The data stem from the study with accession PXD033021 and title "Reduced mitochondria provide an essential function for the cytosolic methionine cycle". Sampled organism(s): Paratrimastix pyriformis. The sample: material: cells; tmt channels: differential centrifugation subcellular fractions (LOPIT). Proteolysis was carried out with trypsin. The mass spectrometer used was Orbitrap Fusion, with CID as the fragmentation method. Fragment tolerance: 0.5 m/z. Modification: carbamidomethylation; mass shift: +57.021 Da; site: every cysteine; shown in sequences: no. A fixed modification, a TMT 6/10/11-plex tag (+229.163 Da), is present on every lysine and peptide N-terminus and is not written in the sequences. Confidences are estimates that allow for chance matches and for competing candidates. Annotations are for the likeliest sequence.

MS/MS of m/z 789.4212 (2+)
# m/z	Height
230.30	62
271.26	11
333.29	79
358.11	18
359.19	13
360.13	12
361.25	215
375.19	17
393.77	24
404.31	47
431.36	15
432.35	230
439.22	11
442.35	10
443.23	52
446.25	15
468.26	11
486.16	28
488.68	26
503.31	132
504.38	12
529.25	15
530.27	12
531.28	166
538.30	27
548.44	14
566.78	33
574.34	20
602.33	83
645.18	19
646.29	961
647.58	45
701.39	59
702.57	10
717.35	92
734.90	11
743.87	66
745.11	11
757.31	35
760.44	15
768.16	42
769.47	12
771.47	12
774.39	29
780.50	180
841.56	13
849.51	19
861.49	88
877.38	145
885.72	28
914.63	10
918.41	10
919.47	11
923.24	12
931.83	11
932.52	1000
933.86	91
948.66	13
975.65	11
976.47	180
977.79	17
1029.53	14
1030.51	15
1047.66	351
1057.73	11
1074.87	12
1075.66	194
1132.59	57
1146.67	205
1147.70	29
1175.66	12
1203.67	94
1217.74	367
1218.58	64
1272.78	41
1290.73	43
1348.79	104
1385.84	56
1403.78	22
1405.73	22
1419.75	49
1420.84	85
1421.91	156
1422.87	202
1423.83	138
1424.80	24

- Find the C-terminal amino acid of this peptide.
  That is arginine (R).

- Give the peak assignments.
  932.52 y9 | 646.29 b4 | 1217.74 y12 | 1047.66 y10 | 432.35 b2 | 361.25 b1 | 1146.67 y11 | 1075.66 b8 | 976.47 b7 | 780.50 p-H2O++ | 531.28 b3 | 877.38 b6 | 503.31 y5 or a3 | 1203.67 b10 | 717.35 b5 | 861.49 y8 | 602.33 y6 | 333.29 a1 | 1218.58 y12 13C | 701.39 y7 | 1132.59 b9 | 1385.84 b12-H2O | 404.31 a2 | 1290.73 b11 | 1272.78 b11-H2O | 1147.70 y11 13C | 486.16 y5-NH3 | 1403.78 b12 | 702.57 y7 13C

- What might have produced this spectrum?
  - MAVDACVVGASIR | 0.99

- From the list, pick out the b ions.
  b1, b2, b3, b4, b5, b6, b7, b8, b9, b10, b11 and b12.

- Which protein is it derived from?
  ERBB-3 BINDING PROTEIN 1 (PAPYR_8289, A0ABQ8UAZ9), residues 110 to 122.

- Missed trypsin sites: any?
  The peptide contains none.